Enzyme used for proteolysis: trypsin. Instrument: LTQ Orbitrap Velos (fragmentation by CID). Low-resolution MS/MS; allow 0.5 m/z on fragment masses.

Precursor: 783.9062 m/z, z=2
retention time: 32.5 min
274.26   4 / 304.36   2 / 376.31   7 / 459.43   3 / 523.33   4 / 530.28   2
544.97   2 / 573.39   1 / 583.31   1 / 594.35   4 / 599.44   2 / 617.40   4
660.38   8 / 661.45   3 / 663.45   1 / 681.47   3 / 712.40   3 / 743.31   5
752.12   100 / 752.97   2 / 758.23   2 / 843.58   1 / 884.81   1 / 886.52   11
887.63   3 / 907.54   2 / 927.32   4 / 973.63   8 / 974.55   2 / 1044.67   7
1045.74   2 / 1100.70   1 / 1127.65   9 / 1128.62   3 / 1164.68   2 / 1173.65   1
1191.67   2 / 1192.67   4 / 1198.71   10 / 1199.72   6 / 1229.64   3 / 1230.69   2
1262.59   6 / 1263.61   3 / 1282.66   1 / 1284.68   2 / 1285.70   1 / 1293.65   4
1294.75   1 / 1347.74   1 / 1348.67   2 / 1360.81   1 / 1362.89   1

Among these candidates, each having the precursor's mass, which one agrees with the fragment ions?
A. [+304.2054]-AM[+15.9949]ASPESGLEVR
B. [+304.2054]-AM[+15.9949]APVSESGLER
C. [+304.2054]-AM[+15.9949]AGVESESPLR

[+304.2054]-AM[+15.9949]ASPESGLEVR, candidate A.

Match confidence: 99%
What each peak is: 886.52: y(8) | 660.38: y(6) | 973.63: y(9) | 376.31: b(1) | 1044.67: y(10) | 523.33: b(2) | 1293.65: b(10) | 594.35: b(3) | 274.26: y(2) | 681.47: b(4) | 661.45: y(6)+i | 887.63: y(8)+i | 1191.67: y(11) | 1045.74: y(10)+i | 974.55: y(9)+i | 907.54: b(6) | 1164.68: b(9) | 663.45: b(4)-18 | 573.39: y(5) | 1173.65: y(11)-18 | 1294.75: b(10)+i